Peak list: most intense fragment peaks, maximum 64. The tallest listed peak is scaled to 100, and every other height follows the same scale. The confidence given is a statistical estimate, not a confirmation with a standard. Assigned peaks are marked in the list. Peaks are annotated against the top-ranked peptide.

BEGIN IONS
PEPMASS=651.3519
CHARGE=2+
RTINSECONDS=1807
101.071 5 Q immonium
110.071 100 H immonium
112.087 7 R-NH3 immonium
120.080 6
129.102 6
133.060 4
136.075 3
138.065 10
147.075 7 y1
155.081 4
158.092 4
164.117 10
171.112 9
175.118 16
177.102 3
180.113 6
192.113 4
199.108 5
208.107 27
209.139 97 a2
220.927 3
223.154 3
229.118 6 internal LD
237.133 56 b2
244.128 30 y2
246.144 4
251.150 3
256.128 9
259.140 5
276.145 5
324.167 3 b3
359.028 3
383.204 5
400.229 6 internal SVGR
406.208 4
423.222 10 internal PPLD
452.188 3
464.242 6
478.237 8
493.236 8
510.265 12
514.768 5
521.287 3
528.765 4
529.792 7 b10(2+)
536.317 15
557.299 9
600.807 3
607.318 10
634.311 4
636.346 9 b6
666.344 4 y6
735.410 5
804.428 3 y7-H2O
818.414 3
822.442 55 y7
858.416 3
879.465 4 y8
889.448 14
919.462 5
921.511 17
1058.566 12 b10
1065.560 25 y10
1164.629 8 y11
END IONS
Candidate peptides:
* HVSVGRPPLDPQ (very high, 99%)
Chemical formula: C57H92N18O17 | Cleavages seen: 8 of 11 | Source protein: UDP-glucose 6-dehydrogenase (udg, A0A0K2GIT0) | Location: 427-438 | Residues whose order the peaks leave open: P7-D10

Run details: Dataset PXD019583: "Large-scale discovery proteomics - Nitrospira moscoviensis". Origin (species): Nitrospira moscoviensis. Experimental condition: run type: fraction series; strain: M-1; genome: NZ_CP011801.1; material: cells; medium: NOB mineral salts medium with nitrite; setting: membrane bioreactor, steady state; extract: soluble protein fraction, high pH reversed-phase fractionated; fraction: high pH fraction 3. Protein cleavage by trypsin. For these measurements the instrument was Q Exactive.